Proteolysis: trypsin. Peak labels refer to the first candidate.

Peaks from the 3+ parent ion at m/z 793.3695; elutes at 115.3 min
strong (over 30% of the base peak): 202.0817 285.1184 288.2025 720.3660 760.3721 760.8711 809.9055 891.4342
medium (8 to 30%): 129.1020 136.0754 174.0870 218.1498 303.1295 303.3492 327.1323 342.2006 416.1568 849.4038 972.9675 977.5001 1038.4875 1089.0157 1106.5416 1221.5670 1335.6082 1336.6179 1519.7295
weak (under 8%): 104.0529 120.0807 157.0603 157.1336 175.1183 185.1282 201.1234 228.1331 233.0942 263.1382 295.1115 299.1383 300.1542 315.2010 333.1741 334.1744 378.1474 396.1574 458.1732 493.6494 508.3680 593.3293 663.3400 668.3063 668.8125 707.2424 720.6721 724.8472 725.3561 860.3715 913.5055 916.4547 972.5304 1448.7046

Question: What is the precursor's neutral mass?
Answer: Multiplying (m/z − 1.00728) by 3 gives a neutral mass of 2377.087 Da.

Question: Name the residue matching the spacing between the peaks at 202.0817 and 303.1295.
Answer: The spacing comes out at 101.0478. That corresponds to threonine (T), residue mass 101.0477.

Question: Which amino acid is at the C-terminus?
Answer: R, arginine.

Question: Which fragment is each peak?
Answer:
m/z 175.1183: y1 +R
m/z 288.2025: y2 +I
m/z 663.3400: y5 +PYD
m/z 720.3660: y6 +G
m/z 849.4038: y7 +E
m/z 977.5001: y8 +K
m/z 1106.5416: y9 +E
m/z 1221.5670: y10 +D
m/z 1335.6082: y11 +N
m/z 668.3063: y11++
m/z 1448.7046: y12 +L
m/z 724.8472: y12++
m/z 1519.7295: y13 +A
m/z 760.3721: y13++
m/z 809.9055: y14++ +V
m/z 891.4342: y15++ +Y
m/z 972.9675: y16++ +Y
m/z 1038.4875: y17++ +M
m/z 1089.0157: y18++ +T
m/z 202.0817: b2 +NS
m/z 303.1295: b3 +T
m/z 285.1184: b3-H2O
m/z 416.1568: b4-H2O
m/z 174.0870: a2
m/z 157.1336: int AL-CO
m/z 185.1282: int AL
m/z 228.1331: int LN
m/z 233.0942: int TM
m/z 263.1382: int YV
m/z 295.1115: int MY
m/z 299.1383: int YY-CO
m/z 327.1323: int YY
m/z 334.1744: int YVA
m/z 378.1474: int TMY-H2O
m/z 396.1574: int TMY
m/z 458.1732: int MYY
m/z 104.0529: imm(M)
m/z 136.0754: imm(Y)
m/z 668.8125: y11++ M+1
m/z 760.8711: y13++ M+1
m/z 1336.6179: y11 M+1

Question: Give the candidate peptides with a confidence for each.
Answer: NSTMYYVALNDEKEGPYDIR, 99%